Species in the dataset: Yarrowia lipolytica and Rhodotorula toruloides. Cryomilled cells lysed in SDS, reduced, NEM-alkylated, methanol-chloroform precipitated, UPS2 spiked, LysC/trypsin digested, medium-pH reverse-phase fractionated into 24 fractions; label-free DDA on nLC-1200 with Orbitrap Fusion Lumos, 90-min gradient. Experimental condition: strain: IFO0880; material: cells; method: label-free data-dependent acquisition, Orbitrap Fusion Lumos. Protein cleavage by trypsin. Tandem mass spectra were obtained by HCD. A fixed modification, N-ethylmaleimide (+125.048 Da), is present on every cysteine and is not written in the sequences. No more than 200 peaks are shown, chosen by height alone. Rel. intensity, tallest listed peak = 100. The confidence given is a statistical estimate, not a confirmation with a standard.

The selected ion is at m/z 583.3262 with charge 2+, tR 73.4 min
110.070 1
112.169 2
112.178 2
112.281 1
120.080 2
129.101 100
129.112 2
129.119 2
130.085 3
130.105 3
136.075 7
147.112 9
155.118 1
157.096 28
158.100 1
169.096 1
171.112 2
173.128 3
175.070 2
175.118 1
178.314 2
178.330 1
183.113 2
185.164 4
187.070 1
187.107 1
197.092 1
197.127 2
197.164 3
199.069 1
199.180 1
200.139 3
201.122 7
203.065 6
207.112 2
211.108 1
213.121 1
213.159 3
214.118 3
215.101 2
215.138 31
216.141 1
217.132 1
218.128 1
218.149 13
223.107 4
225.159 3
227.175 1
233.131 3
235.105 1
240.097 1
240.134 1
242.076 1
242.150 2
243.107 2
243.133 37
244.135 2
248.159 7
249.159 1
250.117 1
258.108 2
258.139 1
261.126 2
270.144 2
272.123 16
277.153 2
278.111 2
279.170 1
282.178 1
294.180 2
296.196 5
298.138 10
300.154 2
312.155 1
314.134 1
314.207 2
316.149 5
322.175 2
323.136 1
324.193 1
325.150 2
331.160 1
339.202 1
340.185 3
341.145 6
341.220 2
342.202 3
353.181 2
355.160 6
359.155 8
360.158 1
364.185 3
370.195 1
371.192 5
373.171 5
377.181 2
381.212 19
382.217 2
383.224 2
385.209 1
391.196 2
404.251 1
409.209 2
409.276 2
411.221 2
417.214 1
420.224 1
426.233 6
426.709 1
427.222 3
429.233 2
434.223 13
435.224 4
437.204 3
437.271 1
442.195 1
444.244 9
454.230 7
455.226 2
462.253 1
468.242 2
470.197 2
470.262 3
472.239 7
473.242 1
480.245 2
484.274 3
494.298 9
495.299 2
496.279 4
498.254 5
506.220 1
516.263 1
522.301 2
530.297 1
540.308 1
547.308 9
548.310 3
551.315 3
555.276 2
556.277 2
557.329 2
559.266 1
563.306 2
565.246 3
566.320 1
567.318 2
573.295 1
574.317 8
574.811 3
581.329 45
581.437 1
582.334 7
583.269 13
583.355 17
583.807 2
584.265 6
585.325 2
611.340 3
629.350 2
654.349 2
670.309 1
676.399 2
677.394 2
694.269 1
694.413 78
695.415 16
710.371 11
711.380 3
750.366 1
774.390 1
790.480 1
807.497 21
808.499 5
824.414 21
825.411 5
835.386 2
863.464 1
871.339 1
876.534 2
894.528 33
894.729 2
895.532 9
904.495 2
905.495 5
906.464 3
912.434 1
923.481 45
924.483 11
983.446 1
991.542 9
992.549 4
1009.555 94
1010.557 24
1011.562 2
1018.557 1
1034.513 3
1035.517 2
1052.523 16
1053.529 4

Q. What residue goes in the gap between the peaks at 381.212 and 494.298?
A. The two peaks differ by 113.086; this matches leucine or isoleucine (L/I), residue mass 113.084.

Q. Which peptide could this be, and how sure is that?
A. GVDSLLSLYAK, near certain

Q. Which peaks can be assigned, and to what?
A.
147.112	y1 +K
218.149	y2 +A
381.212	y3 +Y
494.298	y4 +L
581.329	y5 +S
694.413	y6 +L
807.497	y7 +L
404.251	y7++
894.528	y8 +S
1009.555	y9 +D
157.096	b2 +GV
272.123	b3 +D
359.155	b4 +S
472.239	b5 +L
585.325	b6 +L
130.085	y1-NH3
200.139	y2-H2O
201.122	y2-NH3
364.185	y3-NH3
676.399	y6-H2O
991.542	y9-H2O
496.279	y9-H2O++
341.145	b4-H2O
454.230	b5-H2O
567.318	b6-H2O
654.349	b7-H2O
129.101	a2
331.160	a4
444.244	a5
557.329	a6
574.317	precursor-H2O++
574.811	precursor-NH3++
175.070	int. DS-CO
187.107	int. VD-CO
199.180	int. LL-CO
203.065	int. DS
207.112	int. YA-CO
215.101	int. VD
227.175	int. LL
235.105	int. YA
249.159	int. LY-CO
277.153	int. LY
296.196	int. SLL-H2O
298.138	int. DSL-H2O
314.207	int. SLL
316.149	int. DSL
429.233	int. DSLL
435.224	int. SLYA
136.075	Imm-Y
158.100	b2 iso1
360.158	b4 iso1
382.217	y3 iso1
473.242	b5 iso1
495.299	y4 iso1
582.334	y5 iso1
695.415	y6 iso1
808.499	y7 iso1
895.532	y8 iso1
992.549	y9-H2O iso1
1010.557	y9 iso1
1011.562	y9 iso2

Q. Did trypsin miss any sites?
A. The peptide contains none.

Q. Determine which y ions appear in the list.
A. y1, y2, y3, y4, y5, y6, y7, y8 and y9.

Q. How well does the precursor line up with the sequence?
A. We calculate m/z 583.3268, so the error is -1.0 ppm.

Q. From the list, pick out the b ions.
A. b2, b3, b4, b5 and b6.